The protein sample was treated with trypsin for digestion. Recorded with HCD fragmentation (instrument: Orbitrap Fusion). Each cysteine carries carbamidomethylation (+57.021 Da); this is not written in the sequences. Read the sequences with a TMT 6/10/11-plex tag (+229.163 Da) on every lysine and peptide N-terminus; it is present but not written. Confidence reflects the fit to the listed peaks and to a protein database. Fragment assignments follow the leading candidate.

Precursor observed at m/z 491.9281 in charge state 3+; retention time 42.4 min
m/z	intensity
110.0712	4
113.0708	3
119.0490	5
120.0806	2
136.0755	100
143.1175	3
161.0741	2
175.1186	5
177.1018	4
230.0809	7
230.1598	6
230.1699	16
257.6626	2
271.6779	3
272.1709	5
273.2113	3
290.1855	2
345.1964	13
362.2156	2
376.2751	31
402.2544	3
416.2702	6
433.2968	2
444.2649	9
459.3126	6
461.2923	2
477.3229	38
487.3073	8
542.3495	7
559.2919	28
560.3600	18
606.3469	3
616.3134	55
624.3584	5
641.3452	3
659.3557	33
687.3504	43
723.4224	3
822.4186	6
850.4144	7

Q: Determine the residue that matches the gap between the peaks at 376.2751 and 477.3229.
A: Gap 101.0478: threonine (T), residue mass 101.0477.

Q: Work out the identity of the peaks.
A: 136.08 is immonium Y, 230.16 is y2-H2O++, 230.17 is tag ion, 345.20 is b1, 376.28 is y1, 416.27 is a2, 444.26 is b2, 459.31 is y2-H2O, 477.32 is y2, 559.29 is b3, 560.36 is y3-CH4SO, 606.35 is y3-H2O, 616.31 is b4, 624.36 is y3, 659.36 is a5, 687.35 is b5, 723.42 is y4-CH4SO, 822.42 is a6, 850.41 is b6

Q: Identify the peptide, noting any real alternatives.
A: DVDGAYM(ox)TK (high)

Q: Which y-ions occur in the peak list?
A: y1, y2 and y3.

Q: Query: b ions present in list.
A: b1, b2, b3, b4, b5 and b6.

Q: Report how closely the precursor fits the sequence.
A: +2.6 ppm, based on a calculated m/z of 491.9268.